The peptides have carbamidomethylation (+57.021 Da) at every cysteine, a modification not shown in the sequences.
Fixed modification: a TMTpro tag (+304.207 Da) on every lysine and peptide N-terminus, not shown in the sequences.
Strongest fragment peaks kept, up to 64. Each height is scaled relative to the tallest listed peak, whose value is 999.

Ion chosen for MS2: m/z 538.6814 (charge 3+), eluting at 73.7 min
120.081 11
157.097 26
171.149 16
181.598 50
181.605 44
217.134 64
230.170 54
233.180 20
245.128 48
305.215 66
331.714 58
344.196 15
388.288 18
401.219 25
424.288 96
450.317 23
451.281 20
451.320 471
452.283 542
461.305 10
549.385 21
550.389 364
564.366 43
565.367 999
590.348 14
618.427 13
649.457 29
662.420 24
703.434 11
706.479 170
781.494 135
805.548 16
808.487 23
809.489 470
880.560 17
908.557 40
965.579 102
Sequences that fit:
* FIPFVGVVK (99%)
Mods: only the fixed ones; Chemical formula: C68[13C]14H130N12[15N]4O16; Mass error: +1.4 ppm; Backbone bonds with an ion: 8 of 8; Protein: Phosphofurin acidic cluster sorting protein 2 (Pacs2, Q3V3Q7); Location: 643-651; Species: Mus musculus; Measured neutral mass: 1613.022 Da; Order not fixed by the main ion series: none
Fragment ions:
- 120.081: immonium F
- 157.097: int VG
- 217.134: int PF-CO
- 245.128: int PF
- 305.215: cleaved tag
- 344.196: int PFV
- 401.219: int PFVG
- 424.288: a(1)
- 451.320: y(1)
- 452.283: b(1)
- 550.389: y(2)
- 565.367: b(2)
- 649.457: y(3)
- 662.420: b(3)
- 706.479: y(4)
- 781.494: a(4)
- 805.548: y(5)
- 809.489: b(4)
- 880.560: a(5)
- 908.557: b(5)
- 965.579: b(6)

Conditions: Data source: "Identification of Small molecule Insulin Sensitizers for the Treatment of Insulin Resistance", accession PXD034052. Sample: Mus musculus. Conditions of this sample: multiplex: pooled TMTpro-16plex channels of mixed experimental conditions. Proteolysis was carried out with trypsin. How were the spectra acquired? On Orbitrap Eclipse, using HCD.